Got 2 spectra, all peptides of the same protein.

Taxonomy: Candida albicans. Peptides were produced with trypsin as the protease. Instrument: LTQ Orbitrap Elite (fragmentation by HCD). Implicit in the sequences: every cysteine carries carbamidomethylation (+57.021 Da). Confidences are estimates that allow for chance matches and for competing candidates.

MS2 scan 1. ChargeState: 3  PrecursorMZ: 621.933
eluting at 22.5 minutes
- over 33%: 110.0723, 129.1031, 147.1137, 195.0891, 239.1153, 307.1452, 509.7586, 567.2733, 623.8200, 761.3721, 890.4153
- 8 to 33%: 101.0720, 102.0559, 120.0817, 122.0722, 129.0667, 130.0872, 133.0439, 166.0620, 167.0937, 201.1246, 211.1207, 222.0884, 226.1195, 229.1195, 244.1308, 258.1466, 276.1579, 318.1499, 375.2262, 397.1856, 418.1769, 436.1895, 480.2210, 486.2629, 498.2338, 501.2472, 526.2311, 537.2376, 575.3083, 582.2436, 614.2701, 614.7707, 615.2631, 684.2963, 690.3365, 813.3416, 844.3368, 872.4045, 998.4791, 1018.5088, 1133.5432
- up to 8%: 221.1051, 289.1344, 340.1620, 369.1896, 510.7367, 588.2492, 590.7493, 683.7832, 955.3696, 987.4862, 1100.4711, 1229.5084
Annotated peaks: y1 (147.11); y2 (307.15); y3 (436.19); y4 (537.24); y6 (844.34); y9 (1229.51); y10^2 (683.78); y13^2 (813.34); y14^3 (588.25); b2 (239.12); b3 (340.16); b5 (498.23); b6^2 (318.15); b9^2 (510.74); b10^2 (590.75); y1-H2O (129.10); y1-NH3 (130.09); y2-H2O (289.13); y3-H2O (418.18); y7-NH3 (955.37); b2-H2O (221.11); b5-H2O (480.22); a2 (211.12); int HTSA (397.19); imm Q (101.07); imm E (102.06); imm H (110.07); imm F (120.08); imm C(cam) (133.04)
Sequence: THTSAHEQQCFTECK
ID confidence: 99%
Could also be: none

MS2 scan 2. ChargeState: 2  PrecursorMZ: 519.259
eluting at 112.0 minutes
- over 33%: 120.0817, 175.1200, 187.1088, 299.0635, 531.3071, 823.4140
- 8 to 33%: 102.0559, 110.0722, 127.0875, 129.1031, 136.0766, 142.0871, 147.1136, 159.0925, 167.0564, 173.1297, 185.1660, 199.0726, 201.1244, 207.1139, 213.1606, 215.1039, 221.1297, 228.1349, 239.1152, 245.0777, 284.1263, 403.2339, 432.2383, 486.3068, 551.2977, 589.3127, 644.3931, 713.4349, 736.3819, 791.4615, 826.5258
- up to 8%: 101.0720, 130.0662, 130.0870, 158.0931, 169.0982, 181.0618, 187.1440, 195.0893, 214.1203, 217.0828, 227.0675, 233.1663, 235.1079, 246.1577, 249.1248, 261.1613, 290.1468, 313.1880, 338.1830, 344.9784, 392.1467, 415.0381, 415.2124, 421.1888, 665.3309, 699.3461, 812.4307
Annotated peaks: y1 (175.12); y2 (290.15); y3 (403.23); y4 (589.31); y5 (736.38); y6 (823.41); b2 (215.10); y1-NH3 (158.09); b3-H2O (284.13); a2 (187.11); int SF-CO (207.11); int SF (235.11); int SFW (421.19); imm F (120.08); imm W (159.09)
Sequence: DVSFWLDR
ID confidence: 99%
Could also be: none

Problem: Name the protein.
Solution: Phenylalanine--tRNA ligase, mitochondrial (MSF1, Q5AD28).

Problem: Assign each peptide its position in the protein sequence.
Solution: THTSAHEQQCFTECK (122-136), DVSFWLDR (363-370).

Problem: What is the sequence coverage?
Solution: The covered part amounts to 23 of 446 residues (5%).